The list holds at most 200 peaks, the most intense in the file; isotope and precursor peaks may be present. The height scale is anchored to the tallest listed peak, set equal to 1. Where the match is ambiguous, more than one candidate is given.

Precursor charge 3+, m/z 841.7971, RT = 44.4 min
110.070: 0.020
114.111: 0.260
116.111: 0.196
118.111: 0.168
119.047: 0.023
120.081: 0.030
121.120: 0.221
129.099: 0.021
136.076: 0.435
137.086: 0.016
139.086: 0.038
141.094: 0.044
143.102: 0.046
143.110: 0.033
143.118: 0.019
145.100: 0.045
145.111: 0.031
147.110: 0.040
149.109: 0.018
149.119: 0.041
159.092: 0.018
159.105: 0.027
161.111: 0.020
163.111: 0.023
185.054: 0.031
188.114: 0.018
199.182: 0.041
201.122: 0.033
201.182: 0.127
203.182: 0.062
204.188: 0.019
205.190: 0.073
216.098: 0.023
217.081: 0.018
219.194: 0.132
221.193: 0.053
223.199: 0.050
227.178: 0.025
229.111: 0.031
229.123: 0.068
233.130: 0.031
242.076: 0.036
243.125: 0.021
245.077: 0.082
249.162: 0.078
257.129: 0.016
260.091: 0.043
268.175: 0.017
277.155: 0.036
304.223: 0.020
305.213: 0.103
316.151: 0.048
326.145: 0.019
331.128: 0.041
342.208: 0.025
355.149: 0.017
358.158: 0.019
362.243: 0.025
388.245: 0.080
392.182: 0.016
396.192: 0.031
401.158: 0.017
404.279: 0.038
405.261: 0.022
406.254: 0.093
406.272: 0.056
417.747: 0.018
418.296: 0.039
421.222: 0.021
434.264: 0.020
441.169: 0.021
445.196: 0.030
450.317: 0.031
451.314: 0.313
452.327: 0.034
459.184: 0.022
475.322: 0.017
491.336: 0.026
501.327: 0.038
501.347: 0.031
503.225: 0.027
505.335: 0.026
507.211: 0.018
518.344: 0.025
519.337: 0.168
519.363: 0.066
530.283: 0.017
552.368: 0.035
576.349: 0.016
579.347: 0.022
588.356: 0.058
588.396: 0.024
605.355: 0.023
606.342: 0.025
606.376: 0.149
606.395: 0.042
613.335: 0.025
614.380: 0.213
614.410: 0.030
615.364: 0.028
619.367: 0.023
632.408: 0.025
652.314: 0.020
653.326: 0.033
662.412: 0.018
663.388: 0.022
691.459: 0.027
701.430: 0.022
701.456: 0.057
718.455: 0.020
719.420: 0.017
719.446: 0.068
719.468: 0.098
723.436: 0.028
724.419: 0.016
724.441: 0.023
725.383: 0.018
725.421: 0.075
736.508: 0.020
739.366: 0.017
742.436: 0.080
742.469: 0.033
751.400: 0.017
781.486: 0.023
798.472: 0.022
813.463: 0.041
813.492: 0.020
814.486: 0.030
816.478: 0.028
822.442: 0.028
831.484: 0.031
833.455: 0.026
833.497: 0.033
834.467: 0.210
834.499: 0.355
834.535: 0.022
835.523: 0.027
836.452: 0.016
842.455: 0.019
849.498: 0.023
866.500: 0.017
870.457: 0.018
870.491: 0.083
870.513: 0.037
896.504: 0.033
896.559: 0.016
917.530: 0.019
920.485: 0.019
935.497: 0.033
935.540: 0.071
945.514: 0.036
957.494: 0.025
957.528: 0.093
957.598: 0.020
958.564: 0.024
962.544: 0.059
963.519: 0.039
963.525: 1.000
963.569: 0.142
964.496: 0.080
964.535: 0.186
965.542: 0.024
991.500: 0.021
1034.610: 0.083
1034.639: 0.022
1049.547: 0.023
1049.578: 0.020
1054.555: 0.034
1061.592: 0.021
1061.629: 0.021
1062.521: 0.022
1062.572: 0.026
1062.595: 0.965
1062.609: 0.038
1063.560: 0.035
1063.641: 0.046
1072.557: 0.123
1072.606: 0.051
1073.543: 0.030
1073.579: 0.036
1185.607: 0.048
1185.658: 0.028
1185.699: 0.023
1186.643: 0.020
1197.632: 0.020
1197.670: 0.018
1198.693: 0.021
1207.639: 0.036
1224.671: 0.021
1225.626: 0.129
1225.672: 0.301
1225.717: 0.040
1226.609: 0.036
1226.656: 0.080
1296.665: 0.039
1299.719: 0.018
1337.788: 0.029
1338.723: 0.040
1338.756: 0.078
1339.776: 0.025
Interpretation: (+304.21)-TLSLDEVYLIDSGAQYK(+304.21) (high)
Formula: C100[13C]14H183N25[15N]2O36
Theoretical neutral mass: 2522.3729 Da
Mass error: -1.4 ppm
Bonds covered: 16 of 16
Assigned peaks: [(114.111, "reporter ion"), (116.111, "reporter ion"), (118.111, "reporter ion"), (121.120, "reporter ion"), (136.076, "imm. Y"), (201.122, "LS internal"), (216.098, "SGA internal"), (217.081, "DE-CO internal"), (245.077, "DE internal"), (277.155, "YL internal"), (305.213, "tag ion"), (316.151, "SLD internal"), (358.158, "LDE internal"), (392.182, "EVY internal"), (406.254, "b1"), (451.314, "y1"), (501.327, "b2-H2O"), (507.211, "DEVY internal"), (519.337, "b2"), (588.356, "b3-H2O"), (606.376, "b3"), (614.380, "y2"), (691.459, "a4"), (701.456, "b4-H2O"), (719.468, "b4"), (725.421, "y3-NH3"), (742.436, "y3"), (813.463, "y4"), (816.478, "b5-H2O"), (834.499, "b5"), (836.452, "y12-H2O++"), (870.491, "y5"), (945.514, "b6-H2O"), (957.528, "y6"), (963.525, "b6"), (964.535, "b6 isotope"), (965.542, "b6 2nd isotope"), (1054.555, "y7-H2O"), (1062.595, "b7"), (1072.557, "y7"), (1185.658, "y8"), (1197.670, "a8"), (1207.639, "b8-H2O"), (1225.672, "b8"), (1338.756, "b9")]

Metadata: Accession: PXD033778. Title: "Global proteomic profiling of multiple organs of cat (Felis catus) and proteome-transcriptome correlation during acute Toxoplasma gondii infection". The origin of the sample is Felis catus. Sample details: time: 7 days post-infection. Digestion enzyme: trypsin. What were the spectra measured on? TripleTOF 5600.